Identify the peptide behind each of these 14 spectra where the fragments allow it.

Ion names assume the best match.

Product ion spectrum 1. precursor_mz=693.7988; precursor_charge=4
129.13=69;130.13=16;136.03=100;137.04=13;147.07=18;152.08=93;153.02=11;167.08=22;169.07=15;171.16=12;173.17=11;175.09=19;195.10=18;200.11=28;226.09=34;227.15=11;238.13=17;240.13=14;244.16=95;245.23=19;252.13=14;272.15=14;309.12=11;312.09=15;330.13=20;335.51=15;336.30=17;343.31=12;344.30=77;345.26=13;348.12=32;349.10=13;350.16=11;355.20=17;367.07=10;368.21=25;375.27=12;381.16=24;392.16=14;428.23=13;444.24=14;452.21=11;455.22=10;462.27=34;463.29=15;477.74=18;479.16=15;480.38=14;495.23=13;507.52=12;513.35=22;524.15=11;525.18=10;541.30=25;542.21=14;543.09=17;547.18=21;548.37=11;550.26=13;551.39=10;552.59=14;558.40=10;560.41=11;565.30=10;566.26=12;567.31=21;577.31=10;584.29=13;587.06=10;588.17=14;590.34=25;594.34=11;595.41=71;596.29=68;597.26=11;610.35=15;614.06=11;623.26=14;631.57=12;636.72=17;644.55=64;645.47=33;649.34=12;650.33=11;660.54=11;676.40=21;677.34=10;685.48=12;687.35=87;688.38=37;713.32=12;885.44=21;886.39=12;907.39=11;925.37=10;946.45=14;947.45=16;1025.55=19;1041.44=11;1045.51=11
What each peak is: y1 at 175.09, y3 at 375.27, y4 at 462.27, y5 at 590.34, y6 at 687.35, y6^2 at 344.30, y8 at 885.44, b2 at 200.11, b4 at 368.21, b6 at 567.31, b8^2 at 392.16, b10 at 1041.44, y4-H2O at 444.24, y10-H3PO4 at 1025.55, b6-NH3 at 550.26, y6 M+1 at 688.38, y8 M+1 at 886.39
Leading candidate: AKPAAQSEEETATS(+79.97)PAAS(+79.97)PTPQSAER
Probability correct: 55%
Alternatives: AKPAAQSEEET(+79.97)ATSPAAS(+79.97)PTPQSAER, probability 20%; AKPAAQSEEETAT(+79.97)SPAAS(+79.97)PTPQSAER, probability 15%
Too few site-determining ions to place the modification firmly.
Protein's organism: Mus musculus

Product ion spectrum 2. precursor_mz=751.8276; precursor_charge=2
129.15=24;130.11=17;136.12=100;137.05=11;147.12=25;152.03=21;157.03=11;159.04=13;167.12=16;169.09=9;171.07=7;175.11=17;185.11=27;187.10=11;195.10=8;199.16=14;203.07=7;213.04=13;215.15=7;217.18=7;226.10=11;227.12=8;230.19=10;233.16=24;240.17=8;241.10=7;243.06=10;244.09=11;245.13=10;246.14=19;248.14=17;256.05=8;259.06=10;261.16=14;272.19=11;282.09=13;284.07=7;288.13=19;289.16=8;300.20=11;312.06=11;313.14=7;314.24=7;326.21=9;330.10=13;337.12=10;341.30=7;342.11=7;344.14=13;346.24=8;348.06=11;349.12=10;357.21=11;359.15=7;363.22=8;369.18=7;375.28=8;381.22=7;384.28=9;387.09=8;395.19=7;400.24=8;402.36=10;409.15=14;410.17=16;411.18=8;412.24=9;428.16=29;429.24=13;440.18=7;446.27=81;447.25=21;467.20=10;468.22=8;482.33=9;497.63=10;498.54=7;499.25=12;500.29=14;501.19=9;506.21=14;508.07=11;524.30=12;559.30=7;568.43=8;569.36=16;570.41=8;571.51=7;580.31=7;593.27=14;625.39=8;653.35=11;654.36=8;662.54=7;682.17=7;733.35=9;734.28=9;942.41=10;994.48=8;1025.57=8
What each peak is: y1 at 147.12, y2 at 246.14, y3 at 375.28, y4 at 446.27, y5 at 559.30, b2 at 261.16, y1-H2O at 129.15, y3-H2O at 357.21, y9-H3PO4 at 942.41, b2-H2O at 243.06, b3-H2O at 344.14, a2 at 233.16, y4 M+1 at 447.25
Leading candidate: EMTTS(+79.97)ADQIAEVK
Probability correct: 70%
Alternatives: EMTT(+79.97)SADQIAEVK, probability 15%; EMT(+79.97)TSADQIAEVK, probability 10%
Too few site-determining ions to place the modification firmly.
Protein's organism: Mus musculus

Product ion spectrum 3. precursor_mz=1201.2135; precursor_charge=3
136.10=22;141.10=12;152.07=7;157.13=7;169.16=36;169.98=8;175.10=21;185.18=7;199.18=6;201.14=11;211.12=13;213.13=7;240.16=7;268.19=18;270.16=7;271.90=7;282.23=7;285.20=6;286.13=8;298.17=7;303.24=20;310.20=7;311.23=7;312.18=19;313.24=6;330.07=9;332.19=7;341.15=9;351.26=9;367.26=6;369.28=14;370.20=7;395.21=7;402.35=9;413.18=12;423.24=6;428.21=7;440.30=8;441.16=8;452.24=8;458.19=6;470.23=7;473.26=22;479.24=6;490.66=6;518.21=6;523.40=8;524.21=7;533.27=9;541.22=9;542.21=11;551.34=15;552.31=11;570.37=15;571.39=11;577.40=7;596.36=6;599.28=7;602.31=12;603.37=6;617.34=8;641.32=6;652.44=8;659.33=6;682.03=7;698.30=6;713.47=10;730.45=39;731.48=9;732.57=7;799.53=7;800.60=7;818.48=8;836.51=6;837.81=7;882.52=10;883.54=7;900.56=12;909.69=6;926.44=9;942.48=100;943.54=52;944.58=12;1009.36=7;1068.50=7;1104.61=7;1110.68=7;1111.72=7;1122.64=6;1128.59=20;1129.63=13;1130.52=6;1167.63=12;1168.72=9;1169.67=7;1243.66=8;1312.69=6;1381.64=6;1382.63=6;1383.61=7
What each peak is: nothing assigned
Leading candidate: not identified

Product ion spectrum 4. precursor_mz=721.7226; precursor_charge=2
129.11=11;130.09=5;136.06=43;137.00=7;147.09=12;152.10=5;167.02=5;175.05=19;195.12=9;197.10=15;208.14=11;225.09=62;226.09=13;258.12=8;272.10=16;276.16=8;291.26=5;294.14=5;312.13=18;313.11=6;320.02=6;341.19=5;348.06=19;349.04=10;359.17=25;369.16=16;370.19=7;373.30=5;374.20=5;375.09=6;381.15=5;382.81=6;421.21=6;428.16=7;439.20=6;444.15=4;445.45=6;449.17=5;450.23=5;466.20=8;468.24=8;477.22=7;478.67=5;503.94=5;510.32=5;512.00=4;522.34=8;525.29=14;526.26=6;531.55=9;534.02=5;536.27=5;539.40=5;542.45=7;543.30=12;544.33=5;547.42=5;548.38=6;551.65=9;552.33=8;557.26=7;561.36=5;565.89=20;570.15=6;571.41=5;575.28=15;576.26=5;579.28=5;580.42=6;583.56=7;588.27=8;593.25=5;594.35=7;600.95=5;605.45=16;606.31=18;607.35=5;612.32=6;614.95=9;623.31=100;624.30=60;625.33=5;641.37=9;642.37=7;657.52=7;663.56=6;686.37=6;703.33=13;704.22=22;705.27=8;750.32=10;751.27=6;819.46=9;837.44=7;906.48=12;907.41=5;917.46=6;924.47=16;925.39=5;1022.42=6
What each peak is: y1 at 175.05, y3 at 359.17, y5 at 623.31, b2 at 225.09, y3-H2O at 341.19, y4-H3PO4 at 428.16, y5-H3PO4 at 525.29, y6-H3PO4 at 612.32, b3-H3PO4 at 294.14, b4-H3PO4 at 381.15, b5-H3PO4 at 468.24, a2 at 197.10
Leading candidate: SHS(+79.97)SSS(+79.97)SPS(+79.97)PSR
Probability correct: 10%
Alternatives: SHS(+79.97)SSSS(+79.97)PS(+79.97)PSR, probability 10%; SHSS(+79.97)SS(+79.97)SPS(+79.97)PSR, probability 10%; SHSS(+79.97)SSS(+79.97)PS(+79.97)PSR, probability 10%
Too few site-determining ions to place the modification firmly.

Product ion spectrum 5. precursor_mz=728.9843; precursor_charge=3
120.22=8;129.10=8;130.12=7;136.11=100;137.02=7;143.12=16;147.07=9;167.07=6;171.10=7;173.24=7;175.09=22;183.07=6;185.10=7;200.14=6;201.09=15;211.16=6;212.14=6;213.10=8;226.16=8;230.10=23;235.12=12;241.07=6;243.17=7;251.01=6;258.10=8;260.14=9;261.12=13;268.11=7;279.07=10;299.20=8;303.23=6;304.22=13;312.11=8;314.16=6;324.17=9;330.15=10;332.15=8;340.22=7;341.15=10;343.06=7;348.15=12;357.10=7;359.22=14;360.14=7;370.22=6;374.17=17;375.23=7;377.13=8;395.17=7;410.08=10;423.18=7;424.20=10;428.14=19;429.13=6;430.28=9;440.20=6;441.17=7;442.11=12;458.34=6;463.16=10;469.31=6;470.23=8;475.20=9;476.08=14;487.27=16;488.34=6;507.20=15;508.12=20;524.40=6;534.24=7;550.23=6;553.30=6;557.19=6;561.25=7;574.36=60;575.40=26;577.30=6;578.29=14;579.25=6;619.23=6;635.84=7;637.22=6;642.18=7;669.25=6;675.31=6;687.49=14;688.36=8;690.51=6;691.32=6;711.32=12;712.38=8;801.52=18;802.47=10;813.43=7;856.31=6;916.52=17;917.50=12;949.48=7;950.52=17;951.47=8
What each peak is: y1 at 175.09, y4 at 487.27, y8 at 801.52, y9 at 916.52, y10^2 at 507.20, b5^2 at 304.22, b7^2 at 430.28, y4-H2O at 469.31, a1 at 129.10, a3 at 341.15, b2^2 or y2^2 at 136.11, y4 M+1 at 488.34, y8 M+1 at 802.47
Leading candidate: RDPS(+79.97)AT(+79.97)ARRPDGDAASQPR selected as M+1
Probability correct: 99%
Mods: phosphorylation on S4 and phosphorylation on T6
Chemical formula: C80H136N32O36P2
Matched intensity: 23%
Protein's organism: Mus musculus

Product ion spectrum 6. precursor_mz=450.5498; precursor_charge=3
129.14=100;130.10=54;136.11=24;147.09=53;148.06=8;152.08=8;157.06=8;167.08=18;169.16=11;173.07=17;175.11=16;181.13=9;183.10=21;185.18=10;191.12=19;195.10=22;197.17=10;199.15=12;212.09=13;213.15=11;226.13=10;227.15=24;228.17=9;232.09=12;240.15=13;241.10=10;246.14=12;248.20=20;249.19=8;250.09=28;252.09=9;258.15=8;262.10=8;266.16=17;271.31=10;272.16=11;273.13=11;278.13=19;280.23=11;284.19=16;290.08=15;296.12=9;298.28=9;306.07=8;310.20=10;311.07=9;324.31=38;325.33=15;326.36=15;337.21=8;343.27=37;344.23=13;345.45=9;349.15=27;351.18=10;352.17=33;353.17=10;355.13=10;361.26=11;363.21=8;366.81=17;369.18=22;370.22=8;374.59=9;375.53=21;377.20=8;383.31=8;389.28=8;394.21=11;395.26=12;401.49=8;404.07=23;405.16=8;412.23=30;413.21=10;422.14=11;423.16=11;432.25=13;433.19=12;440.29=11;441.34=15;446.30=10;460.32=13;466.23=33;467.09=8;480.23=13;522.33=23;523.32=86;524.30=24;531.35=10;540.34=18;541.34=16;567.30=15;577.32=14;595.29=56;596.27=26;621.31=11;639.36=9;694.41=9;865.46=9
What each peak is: y1 at 147.09, y2 at 246.14, y3 at 343.27, y1-H2O at 129.14, b4-H2O at 466.23, b5-H2O at 595.29, y6^2 or b3-H2O at 369.18, b4-H2O M+1 at 467.09, b5-H2O M+1 at 596.27
Leading candidate: EEKPEVQS(+79.97)PVK
Probability correct: 99%
Mods: phosphorylation on S8
Chemical formula: C55H93N14O23P
Matched intensity: 20%
Protein's organism: Mus musculus

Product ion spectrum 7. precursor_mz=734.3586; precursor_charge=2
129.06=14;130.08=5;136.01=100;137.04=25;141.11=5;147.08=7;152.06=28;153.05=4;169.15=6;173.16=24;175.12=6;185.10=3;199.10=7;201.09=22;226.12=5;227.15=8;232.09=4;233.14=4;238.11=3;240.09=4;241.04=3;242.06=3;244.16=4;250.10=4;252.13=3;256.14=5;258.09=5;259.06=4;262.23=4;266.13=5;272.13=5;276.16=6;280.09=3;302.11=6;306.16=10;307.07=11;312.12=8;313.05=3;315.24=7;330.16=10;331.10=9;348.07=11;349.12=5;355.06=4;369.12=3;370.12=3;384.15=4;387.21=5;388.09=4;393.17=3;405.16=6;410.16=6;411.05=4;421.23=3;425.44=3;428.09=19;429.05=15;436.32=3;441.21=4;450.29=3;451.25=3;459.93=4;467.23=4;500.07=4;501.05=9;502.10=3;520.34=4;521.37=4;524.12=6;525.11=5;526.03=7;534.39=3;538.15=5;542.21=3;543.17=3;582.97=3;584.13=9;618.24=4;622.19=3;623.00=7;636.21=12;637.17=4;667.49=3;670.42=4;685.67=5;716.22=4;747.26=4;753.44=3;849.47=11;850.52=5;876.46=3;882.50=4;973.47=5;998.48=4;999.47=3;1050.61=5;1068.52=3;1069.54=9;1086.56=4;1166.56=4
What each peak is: nothing assigned
Leading candidate: no confident match

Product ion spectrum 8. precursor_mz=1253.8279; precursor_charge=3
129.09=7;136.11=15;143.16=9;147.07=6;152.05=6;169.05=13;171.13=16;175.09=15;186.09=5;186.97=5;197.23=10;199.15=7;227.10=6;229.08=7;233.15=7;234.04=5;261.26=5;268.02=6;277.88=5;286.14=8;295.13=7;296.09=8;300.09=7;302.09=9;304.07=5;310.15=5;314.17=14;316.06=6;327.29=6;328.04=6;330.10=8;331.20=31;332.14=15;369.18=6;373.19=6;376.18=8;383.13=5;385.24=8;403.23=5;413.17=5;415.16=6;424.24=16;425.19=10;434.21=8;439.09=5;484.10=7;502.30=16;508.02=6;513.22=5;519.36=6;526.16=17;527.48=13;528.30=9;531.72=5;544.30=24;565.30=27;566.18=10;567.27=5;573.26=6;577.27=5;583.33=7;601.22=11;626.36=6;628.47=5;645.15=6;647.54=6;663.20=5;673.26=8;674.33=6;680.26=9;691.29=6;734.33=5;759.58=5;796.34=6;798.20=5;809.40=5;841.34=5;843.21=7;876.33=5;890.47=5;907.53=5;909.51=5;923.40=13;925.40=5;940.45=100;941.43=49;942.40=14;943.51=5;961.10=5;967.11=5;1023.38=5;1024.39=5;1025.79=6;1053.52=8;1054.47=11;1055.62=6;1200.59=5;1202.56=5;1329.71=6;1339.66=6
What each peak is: nothing assigned
Leading candidate: unidentified

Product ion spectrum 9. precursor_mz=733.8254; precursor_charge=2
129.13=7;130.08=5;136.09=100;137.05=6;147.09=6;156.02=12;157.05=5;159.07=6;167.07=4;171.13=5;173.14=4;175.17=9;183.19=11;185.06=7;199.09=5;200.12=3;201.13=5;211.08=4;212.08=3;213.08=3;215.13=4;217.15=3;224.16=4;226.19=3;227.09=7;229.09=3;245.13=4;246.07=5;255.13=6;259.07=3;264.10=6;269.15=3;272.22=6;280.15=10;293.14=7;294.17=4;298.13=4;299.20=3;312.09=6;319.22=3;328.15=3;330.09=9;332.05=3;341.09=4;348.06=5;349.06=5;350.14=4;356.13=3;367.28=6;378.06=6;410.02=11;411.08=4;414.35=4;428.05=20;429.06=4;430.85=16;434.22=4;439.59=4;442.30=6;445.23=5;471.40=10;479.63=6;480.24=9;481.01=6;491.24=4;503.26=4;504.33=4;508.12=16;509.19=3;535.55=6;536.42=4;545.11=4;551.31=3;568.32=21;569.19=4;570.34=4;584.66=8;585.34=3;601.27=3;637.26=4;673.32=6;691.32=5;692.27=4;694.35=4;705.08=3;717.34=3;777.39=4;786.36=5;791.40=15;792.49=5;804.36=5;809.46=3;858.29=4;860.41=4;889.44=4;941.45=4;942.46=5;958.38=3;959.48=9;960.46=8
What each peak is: y1 at 175.17, y2 at 246.07, y4 at 414.35, y5 at 471.40, y6 at 568.32, y9 at 889.44, b2 at 201.13, b3 at 298.13, y7-H2O at 717.34, y8-H3PO4 at 694.35, y9-H3PO4 at 791.40, y10-H3PO4 at 958.38, b2-H2O at 183.19, b3-H2O at 280.15, b5-H3PO4 at 480.24, a2 at 173.14, y6 M+1 at 569.19
Leading candidate: LSPLS(+79.97)PGS(+79.97)PGPAAR
Probability correct: 98%
Mods: phosphorylation on S5 and phosphorylation on S8
Chemical formula: C57H97N17O24P2
Matched intensity: 19%
Protein's organism: Mus musculus

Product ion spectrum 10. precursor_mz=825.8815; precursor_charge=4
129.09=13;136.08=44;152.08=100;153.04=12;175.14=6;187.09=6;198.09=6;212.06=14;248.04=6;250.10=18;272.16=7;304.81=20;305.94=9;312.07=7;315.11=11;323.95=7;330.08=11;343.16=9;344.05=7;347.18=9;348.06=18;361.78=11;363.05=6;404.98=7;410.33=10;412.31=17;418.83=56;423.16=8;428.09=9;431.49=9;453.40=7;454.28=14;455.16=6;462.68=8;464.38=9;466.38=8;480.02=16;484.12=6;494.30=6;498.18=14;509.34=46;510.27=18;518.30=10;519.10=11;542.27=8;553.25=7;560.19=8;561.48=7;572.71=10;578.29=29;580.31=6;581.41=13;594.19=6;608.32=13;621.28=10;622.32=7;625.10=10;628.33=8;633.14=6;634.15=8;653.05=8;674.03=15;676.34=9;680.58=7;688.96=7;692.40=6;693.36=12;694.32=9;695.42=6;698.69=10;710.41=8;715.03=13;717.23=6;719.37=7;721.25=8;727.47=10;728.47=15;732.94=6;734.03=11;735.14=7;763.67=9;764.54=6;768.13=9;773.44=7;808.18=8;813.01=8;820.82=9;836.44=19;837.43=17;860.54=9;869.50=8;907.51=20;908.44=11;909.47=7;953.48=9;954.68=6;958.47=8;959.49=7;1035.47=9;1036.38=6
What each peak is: y3 at 315.11, y4 at 412.31, y5 at 509.34, y6 at 676.34, y9 at 958.47, y9^2 at 480.02, y15^2 at 813.01, b3 at 423.16, b4 at 494.30, b5 at 608.32, b5^2 at 304.81, b7 at 836.44, b7^2 at 418.83, b8 at 907.51, b8^2 at 454.28, b9 at 1035.47, b9^2 at 518.30, y6-H3PO4 at 578.29, y9-H3PO4 at 860.54, y17-H3PO4^2 at 869.50, y1-H2O or a1 at 129.09, y5 M+1 at 510.27, b8 M+1 at 908.44, b9 M+1 at 1036.38
Leading candidate: REHANIDAQSGSQAPNPSTTIS(+79.97)PGKS(+79.97)PPPAK
Probability correct: 65%
Alternatives: REHANIDAQSGSQAPNPS(+79.97)TTISPGKS(+79.97)PPPAK, probability 10%; REHANIDAQSGS(+79.97)QAPNPSTTISPGKS(+79.97)PPPAK, probability 5%; REHANIDAQSGSQAPNPSTT(+79.97)ISPGKS(+79.97)PPPAK, probability 5%
Too few site-determining ions to place the modification firmly.
Protein's organism: Mus musculus

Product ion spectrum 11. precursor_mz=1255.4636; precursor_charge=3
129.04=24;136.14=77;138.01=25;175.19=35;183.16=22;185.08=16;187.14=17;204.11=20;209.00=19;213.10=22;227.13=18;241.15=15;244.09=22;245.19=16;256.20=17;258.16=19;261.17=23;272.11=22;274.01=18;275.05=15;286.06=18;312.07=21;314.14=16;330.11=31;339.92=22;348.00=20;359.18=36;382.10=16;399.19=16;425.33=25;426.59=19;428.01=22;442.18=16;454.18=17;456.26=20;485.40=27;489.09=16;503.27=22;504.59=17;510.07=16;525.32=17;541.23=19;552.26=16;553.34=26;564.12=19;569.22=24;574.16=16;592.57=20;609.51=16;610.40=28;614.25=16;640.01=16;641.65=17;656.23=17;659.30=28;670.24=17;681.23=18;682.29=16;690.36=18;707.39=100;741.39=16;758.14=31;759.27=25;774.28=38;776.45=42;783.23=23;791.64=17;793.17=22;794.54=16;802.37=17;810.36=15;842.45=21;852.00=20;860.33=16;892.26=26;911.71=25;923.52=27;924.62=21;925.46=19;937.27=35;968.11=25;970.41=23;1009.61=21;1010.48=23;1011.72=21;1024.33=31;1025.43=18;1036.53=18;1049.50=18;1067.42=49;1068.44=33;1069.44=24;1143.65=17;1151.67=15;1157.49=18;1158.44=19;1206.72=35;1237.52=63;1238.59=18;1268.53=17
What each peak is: nothing assigned
Leading candidate: none found

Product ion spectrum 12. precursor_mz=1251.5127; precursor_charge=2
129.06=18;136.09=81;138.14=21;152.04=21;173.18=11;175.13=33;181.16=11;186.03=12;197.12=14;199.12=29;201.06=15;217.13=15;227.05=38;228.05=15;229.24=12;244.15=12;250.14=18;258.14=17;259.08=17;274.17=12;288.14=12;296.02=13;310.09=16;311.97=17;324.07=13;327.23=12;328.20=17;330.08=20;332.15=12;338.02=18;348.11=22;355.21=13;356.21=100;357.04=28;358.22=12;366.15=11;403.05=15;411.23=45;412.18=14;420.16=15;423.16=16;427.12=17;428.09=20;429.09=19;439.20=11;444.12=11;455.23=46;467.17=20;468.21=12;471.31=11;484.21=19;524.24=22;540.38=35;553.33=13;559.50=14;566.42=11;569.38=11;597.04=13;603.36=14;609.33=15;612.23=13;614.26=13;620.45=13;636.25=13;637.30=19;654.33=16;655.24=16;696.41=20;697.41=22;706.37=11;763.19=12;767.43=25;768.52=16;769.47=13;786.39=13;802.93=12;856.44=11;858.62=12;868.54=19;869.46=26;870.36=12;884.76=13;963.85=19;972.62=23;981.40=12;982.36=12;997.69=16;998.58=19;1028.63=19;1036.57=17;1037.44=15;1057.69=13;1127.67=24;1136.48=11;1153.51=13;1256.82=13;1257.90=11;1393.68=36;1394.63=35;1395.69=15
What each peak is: nothing assigned
Leading candidate: no peptide assigned

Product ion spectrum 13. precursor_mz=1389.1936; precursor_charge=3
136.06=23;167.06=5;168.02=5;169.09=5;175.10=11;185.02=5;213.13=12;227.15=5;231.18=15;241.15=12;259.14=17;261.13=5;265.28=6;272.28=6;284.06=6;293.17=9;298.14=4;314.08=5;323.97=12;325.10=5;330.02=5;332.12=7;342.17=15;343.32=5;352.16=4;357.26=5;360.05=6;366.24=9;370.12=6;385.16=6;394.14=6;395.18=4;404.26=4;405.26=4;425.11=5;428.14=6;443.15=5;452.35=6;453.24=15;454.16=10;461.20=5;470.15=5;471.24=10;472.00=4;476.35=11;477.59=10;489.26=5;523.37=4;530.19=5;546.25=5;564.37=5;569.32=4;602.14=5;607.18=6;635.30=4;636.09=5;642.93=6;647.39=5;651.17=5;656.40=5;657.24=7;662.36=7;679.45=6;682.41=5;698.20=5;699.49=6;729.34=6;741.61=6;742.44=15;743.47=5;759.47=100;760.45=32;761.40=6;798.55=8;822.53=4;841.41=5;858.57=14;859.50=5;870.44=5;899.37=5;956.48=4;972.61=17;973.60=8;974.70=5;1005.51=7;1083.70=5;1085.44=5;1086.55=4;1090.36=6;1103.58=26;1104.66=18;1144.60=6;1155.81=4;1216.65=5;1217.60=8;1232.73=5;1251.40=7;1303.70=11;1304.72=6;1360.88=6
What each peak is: nothing assigned
Leading candidate: no reliable match

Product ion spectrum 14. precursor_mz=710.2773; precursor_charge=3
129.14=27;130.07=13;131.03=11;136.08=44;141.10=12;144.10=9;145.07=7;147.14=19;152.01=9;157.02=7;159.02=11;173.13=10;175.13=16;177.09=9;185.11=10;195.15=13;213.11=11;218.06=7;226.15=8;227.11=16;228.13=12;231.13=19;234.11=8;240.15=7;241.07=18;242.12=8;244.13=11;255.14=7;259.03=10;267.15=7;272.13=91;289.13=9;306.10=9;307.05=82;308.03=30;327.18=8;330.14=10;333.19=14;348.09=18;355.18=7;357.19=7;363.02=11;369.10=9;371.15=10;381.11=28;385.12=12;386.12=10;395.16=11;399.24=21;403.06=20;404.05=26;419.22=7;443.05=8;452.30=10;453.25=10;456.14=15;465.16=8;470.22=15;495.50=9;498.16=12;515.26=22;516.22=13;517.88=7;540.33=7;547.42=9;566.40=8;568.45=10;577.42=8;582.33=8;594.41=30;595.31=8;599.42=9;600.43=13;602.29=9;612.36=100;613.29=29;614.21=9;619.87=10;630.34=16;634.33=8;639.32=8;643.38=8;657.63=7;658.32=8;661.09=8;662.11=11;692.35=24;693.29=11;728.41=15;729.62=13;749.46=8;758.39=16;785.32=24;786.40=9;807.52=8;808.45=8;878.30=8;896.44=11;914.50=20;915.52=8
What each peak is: nothing assigned
Leading candidate: not identified

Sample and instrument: Sample from Mus musculus. Tandem mass spectra were obtained on Orbitrap Fusion Lumos. The fragment scans are low resolution (about ±0.5 m/z).